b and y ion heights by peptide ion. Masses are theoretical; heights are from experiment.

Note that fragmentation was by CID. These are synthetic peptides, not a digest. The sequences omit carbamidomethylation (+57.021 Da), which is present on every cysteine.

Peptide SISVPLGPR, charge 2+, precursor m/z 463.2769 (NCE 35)
175.119 <0.2> = y1+
201.123 <28.6> = b2+
270.169 <6.2> = y5++
272.172 <0.6> = y2+
288.155 <4.5> = b3+
319.703 <0.2> = y6++
329.193 <3.0> = y3+
363.219 <2.1> = y7++
387.224 <12.3> = b4+
419.761 <0.3> = y8++
442.277 <0.8> = y4+
484.277 <0.4> = b5+
539.330 <65.7> = y5+
597.361 <1.4> = b6+
638.398 <5.8> = y6+
654.382 <0.4> = b7+
725.430 <100.0> = y7+
751.435 <0.2> = b8+

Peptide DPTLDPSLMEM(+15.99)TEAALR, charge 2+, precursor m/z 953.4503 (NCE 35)
288.203 <0.7> = y2+
314.135 <3.9> = b3+
359.240 <2.2> = y3+
427.219 <6.0> = b4+
430.277 <4.0> = y4+
534.247 <0.4> = y9++
542.246 <30.8> = b5+
559.320 <3.2> = y5+
634.305 <0.4> = y11++
639.298 <1.9> = b6+
660.367 <4.1> = y6+
682.831 <9.8> = y12++
726.330 <0.2> = b7+
740.345 <4.1> = y13++
796.887 <2.7> = y14++
807.403 <4.7> = y7+
839.415 <9.9> = b8+
847.410 <12.2> = y15++
895.937 <6.6> = y16++
936.445 <11.2> = y8+
970.455 <5.8> = b9+
1067.486 <17.7> = y9+
1099.498 <3.7> = b10+
1180.570 <6.1> = y10+
1246.533 <1.9> = b11+
1267.602 <6.2> = y11+
1347.581 <2.3> = b12+
1364.655 <100.0> = y12+
1476.623 <2.6> = b13+
1479.682 <43.7> = y13+
1547.660 <3.0> = b14+
1592.766 <3.7> = y14+
1618.698 <1.9> = b15+
1693.813 <0.9> = y15+
1731.782 <2.9> = b16+

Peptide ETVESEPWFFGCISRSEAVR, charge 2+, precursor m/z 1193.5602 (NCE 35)
345.224 <2.6> = y3+
459.209 <0.4> = b4+
474.267 <1.8> = y4+
546.241 <0.7> = b5+
561.299 <5.6> = y5+
567.788 <0.7> = y10++
675.283 <0.6> = b6+
714.856 <1.6> = y12++
717.400 <0.6> = y6+
772.336 <1.1> = b7+
804.432 <1.5> = y7+
856.422 <100.0> = y14++
913.414 <1.0> = b15++
917.516 <1.5> = y8+
920.944 <1.4> = y15++
956.930 <1.7> = b16++
958.415 <1.2> = b8+
964.460 <56.3> = y16++
1021.452 <1.0> = b17++
1028.981 <2.4> = y17++
1056.970 <1.4> = b18++
1077.547 <1.2> = y9+
1078.515 <4.0> = y18++
1105.484 <1.2> = b9+
1106.504 <1.6> = b19++
1134.568 <3.4> = y10+
1252.552 <1.2> = b10+
1281.637 <1.6> = y11+
1309.573 <0.5> = b11+
1428.705 <0.8> = y12+
1469.604 <0.6> = b12+
1582.688 <0.8> = b13+
1614.785 <0.1> = y13+
1669.720 <1.5> = b14+
1711.837 <1.1> = y14+
1825.821 <1.8> = b15+
1840.880 <0.2> = y15+
1912.853 <1.3> = b16+

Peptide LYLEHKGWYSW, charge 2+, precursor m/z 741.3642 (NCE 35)
205.097 <0.1> = y1+
277.155 <31.1> = b2+
292.129 <31.1> = y2+
390.239 <11.6> = b3+
421.232 <0.4> = b7++
455.193 <11.0> = y3+
482.227 <15.9> = y7++
514.272 <4.5> = b8++
519.281 <8.6> = b4+
546.749 <3.4> = y8++
595.803 <38.8> = b9++
603.291 <100.0> = y9++
639.319 <78.0> = b10++
641.272 <3.1> = y4+
656.340 <24.5> = b5+
684.822 <42.6> = y10++
698.293 <4.9> = y5+
784.435 <22.6> = b6+
826.388 <38.6> = y6+
841.457 <9.6> = b7+
963.447 <70.2> = y7+
1027.536 <50.1> = b8+
1092.490 <39.5> = y8+
1190.599 <60.2> = b9+
1205.574 <39.6> = y9+
1277.631 <9.9> = b10+
1368.637 <1.1> = y10+

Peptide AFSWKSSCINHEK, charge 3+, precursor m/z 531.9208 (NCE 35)
207.111 <0.2> = y3++
219.113 <5.1> = b2+
264.132 <0.2> = y4++
276.155 <1.0> = y2+
306.145 <1.0> = b3+
310.663 <0.1> = b5++
320.674 <0.4> = y5++
354.179 <0.1> = b6++
397.695 <0.3> = b7++
400.690 <0.6> = y6++
413.214 <0.7> = y3+
444.206 <0.9> = y7++
477.711 <0.6> = b8++
487.722 <1.5> = y8++
492.224 <0.9> = b4+
527.257 <0.2> = y4+
534.253 <0.1> = b9++
551.769 <4.8> = y9++
591.274 <0.3> = b10++
620.319 <0.3> = b5+
640.341 <1.8> = y5+
644.809 <17.3> = y10++
659.803 <0.9> = b11++
688.325 <100.0> = y11++
707.351 <0.3> = b6+
724.325 <3.1> = b12++
761.859 <5.2> = y12++
794.383 <0.3> = b7+
800.372 <0.8> = y6+
887.404 <0.6> = y7+
954.414 <0.6> = b8+
974.436 <1.9> = y8+
1067.498 <0.1> = b9+
1102.531 <0.2> = y9+
1181.541 <0.1> = b10+

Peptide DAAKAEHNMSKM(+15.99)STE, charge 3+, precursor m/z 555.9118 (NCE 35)
187.071 <19.0> = b2+
229.124 <1.2> = b5++
249.108 <8.4> = y2+
258.108 <7.2> = b3+
306.139 <0.6> = y5++
336.140 <2.8> = y3+
362.175 <42.3> = b7++
386.203 <4.8> = b4+
415.175 <3.5> = y7++
419.196 <80.6> = b8++
457.241 <8.7> = b5+
472.197 <20.8> = y8++
483.176 <16.0> = y4+
484.716 <30.8> = b9++
528.232 <27.2> = b10++
540.726 <26.8> = y9++
586.283 <12.5> = b6+
592.280 <8.1> = b11++
605.247 <8.6> = y10++
611.271 <14.5> = y5+
640.766 <47.2> = y11++
665.798 <14.8> = b12++
698.303 <100.0> = y6+
704.813 <35.3> = y12++
709.314 <22.0> = b13++
723.342 <42.9> = b7+
740.332 <61.2> = y13++
759.837 <72.8> = b14++
775.851 <3.5> = y14++
829.343 <33.5> = y7+
837.385 <2.2> = b8+
943.386 <18.9> = y8+
968.425 <1.7> = b9+
1055.458 <1.4> = b10+
1080.445 <0.8> = y9+
1183.552 <1.3> = b11+
1209.487 <0.1> = y10+
1280.525 <0.3> = y11+
1330.588 <0.1> = b12+

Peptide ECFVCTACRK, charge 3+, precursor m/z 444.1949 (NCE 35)
147.113 <2.2> = y1+
152.111 <0.2> = y2++
232.126 <1.2> = y3++
267.644 <0.8> = y4++
290.081 <0.9> = b2+
303.214 <0.3> = y2+
318.168 <4.3> = y5++
398.184 <63.3> = y6++
437.149 <1.4> = b3+
447.718 <13.5> = y7++
463.245 <0.8> = y3+
521.252 <100.0> = y8++
534.282 <1.2> = y4+
536.217 <0.9> = b4+
592.736 <5.2> = b9++
601.267 <2.6> = y9++
635.329 <2.9> = y5+
696.248 <0.2> = b5+
795.360 <0.3> = y6+
797.296 <0.1> = b6+

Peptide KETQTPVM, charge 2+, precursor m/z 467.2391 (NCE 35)
150.058 <25.4> = y1+
244.129 <0.1> = b4++
249.127 <2.6> = y2+
258.145 <2.9> = b2+
343.179 <6.2> = b6++
346.180 <52.3> = y3+
359.193 <4.2> = b3+
392.714 <19.3> = b7++
447.227 <27.6> = y4+
487.251 <22.9> = b4+
575.286 <2.9> = y5+
588.299 <53.8> = b5+
676.333 <5.6> = y6+
685.352 <2.4> = b6+
784.420 <100.0> = b7+
805.376 <0.4> = y7+